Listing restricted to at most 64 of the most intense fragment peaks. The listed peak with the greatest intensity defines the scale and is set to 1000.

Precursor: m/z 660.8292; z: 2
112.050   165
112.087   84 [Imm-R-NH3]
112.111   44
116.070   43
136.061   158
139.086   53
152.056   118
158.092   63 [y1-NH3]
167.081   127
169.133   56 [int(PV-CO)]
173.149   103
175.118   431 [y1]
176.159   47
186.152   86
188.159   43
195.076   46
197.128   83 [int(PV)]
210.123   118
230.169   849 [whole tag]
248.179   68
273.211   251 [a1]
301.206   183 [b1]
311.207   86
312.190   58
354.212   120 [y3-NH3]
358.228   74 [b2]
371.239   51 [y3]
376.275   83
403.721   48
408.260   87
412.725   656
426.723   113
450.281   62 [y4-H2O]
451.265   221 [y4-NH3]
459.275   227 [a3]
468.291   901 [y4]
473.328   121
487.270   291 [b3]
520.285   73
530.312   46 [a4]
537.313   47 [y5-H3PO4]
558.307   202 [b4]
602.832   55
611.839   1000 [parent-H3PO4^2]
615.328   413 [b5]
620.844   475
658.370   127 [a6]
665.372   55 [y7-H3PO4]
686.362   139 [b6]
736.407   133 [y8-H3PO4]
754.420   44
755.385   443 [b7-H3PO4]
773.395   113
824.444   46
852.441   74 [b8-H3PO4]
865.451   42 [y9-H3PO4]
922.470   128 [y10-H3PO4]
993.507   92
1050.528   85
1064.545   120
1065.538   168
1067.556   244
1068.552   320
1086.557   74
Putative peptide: [+229.1629]-AGEAGAS[+79.9663]PPVR (prob. 0.99)
Modifications: a TMT 6/10/11-plex tag on the N-terminus and phosphorylation on S7; Molecular formula: C50[13C]4H91N15[15N]O20P; Calculated monoisotopic mass: 1319.6438 Da; Share of listed intensity explained: 61%; Backbone bonds with an ion: 9 of 10; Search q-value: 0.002; Taxon: Homo sapiens; Measured neutral mass: 1319.644 Da; Order not shown by the fragments: P9-V10

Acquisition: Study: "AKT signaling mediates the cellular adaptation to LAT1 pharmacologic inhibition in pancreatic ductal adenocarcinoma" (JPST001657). Sample organism: Homo sapiens. enzyme=trypsin. The experiment used Q Exactive as its mass spectrometer.